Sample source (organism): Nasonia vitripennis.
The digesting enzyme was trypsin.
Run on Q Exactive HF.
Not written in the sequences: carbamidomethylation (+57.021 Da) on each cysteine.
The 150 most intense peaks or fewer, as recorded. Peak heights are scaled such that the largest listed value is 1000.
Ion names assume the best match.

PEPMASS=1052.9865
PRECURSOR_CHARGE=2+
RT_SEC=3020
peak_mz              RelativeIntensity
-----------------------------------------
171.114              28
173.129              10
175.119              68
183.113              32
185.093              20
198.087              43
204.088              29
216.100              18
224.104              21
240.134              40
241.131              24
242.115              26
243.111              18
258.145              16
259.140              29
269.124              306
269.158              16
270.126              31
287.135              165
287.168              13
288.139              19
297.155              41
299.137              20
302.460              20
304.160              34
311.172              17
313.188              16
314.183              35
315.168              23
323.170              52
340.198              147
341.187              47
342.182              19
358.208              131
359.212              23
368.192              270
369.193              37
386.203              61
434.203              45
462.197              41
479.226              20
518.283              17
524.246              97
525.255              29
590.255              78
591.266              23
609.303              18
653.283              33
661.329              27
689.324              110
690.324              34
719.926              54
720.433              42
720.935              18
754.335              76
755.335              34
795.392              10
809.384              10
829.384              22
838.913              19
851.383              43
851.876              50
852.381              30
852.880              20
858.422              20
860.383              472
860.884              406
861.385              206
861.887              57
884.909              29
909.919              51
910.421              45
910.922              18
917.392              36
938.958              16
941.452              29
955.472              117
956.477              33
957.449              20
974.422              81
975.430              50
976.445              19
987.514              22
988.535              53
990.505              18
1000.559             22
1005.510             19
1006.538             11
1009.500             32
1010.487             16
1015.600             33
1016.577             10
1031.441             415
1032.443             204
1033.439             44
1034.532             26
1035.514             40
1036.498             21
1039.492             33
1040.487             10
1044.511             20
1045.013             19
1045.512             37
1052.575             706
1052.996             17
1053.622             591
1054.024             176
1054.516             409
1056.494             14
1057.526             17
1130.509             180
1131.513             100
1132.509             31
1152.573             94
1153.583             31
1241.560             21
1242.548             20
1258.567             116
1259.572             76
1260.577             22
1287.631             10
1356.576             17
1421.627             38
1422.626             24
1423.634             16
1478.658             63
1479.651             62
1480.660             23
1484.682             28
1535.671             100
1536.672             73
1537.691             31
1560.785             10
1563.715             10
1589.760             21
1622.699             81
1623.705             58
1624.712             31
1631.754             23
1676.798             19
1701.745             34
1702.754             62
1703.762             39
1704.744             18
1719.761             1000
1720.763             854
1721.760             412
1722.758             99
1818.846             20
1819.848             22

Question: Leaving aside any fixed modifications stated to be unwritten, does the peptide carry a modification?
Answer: None.

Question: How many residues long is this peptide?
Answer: A total of 21 residues.

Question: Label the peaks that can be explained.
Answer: 175.119 is y1; 304.160 is y2; 524.246 is y4; 653.283 is y5; 754.335 is y6; 917.392 is y7; 974.422 is y8; 1031.441 is y9; 1130.509 is y10; 1258.567 is y11; 1421.627 is y12; 1478.658 is y13; 1535.671 is y14; 1622.699 is y15; 1719.761 is y16; 860.383 is y16++; 1818.846 is y17; 909.919 is y17++; 287.135 is b4; 386.203 is b5; 1701.745 is y16-H2O; 851.383 is y16-H2O++; 851.876 is y16-NH3++; 269.124 is b4-H2O; 368.192 is b5-H2O; 609.303 is b8-H2O; 829.384 is b10-H2O; 957.449 is b11-H2O; 1563.715 is b17-H2O; 259.140 is a4; 358.208 is a5; 185.093 is PS internal; 198.087 is GGT-H2O internal; 216.100 is GGT internal; 224.104 is PSG-H2O internal; 240.134 is GTV-H2O internal; 242.115 is PSG internal; 258.145 is GTV internal; 299.137 is PSGG internal; 315.168 is GGTV internal; 462.197 is PSGGY internal; 590.255 is PSGGYQ internal; 270.126 is b4-H2O iso1; 288.139 is b4 iso1; 359.212 is a5 iso1; 369.193 is b5-H2O iso1; 755.335 is y6 iso1; 852.381 is y16-NH3++ iso1; 852.880 is y16-NH3++ iso2; 860.884 is y16++ iso1; 861.385 is y16++ iso2; 861.887 is y16++ iso3; 910.421 is y17++ iso1; 910.922 is y17++ iso2; 975.430 is y8 iso1; 1032.443 is y9 iso1; 1033.439 is y9 iso2; 1131.513 is y10 iso1; 1132.509 is y10 iso2; 1259.572 is y11 iso1; 1260.577 is y11 iso2; 1422.626 is y12 iso1; 1423.634 is y12 iso2; 1479.651 is y13 iso1; 1480.660 is y13 iso2; 1536.672 is y14 iso1; 1623.705 is y15 iso1; 1624.712 is y15 iso2; 1702.754 is y16-H2O iso1; 1703.762 is y16-H2O iso2; 1720.763 is y16 iso1; 1721.760 is y16 iso2; 1722.758 is y16 iso3; 1819.848 is y17 iso1

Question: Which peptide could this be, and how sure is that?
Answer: AGGTVPSGGYQVGGYTEGYER [very strong]

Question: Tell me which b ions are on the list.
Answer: b4 and b5.